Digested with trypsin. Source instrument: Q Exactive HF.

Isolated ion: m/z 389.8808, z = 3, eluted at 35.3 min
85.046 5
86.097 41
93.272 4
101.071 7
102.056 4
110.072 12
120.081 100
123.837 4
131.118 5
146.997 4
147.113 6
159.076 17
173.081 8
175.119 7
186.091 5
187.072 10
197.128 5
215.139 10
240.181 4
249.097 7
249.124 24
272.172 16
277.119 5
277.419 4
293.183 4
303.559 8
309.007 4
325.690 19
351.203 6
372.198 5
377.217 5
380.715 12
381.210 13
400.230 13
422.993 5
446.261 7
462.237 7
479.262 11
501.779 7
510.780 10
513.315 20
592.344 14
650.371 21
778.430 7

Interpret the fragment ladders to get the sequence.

The neutral mass is 1166.621 Da for the 3+ precursor at m/z 389.8808.

y ladder (C-terminus first), start = water + proton (19.018):
y1 175.119: +156.101 = R
y2 272.172: +97.053 = P
y3 400.230: +128.058 = Q
y4 513.315: +113.085 = L/I
y5 650.371: +137.056 = H
y6 778.430: +128.059 = Q
From the last y ion up to MH+: 389.20 = an unassigned stretch

Reading, N- to C-terminus: [389.20]QHLQPR (unresolved stretches are given as masses). Mass does not tell L from I, so L stands for either.

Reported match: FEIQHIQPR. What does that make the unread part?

389.20 = FEI (calculated 389.195)
Calculated mass 1166.620 Da; observed 1166.621 Da.

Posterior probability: 0.99
Explained peaks: immonium L/I 86.10; immonium Q 101.07; immonium E 102.06; immonium H 110.07; immonium F 120.08; y1 175.12; a2 249.12; y2 272.17; b2 277.12; y5++ 325.69; y6-NH3++ 381.21; y3 400.23; y7++ 446.26; y8-H2O++ 501.78; y8++ 510.78; y4 513.32; y5 650.37; y6 778.43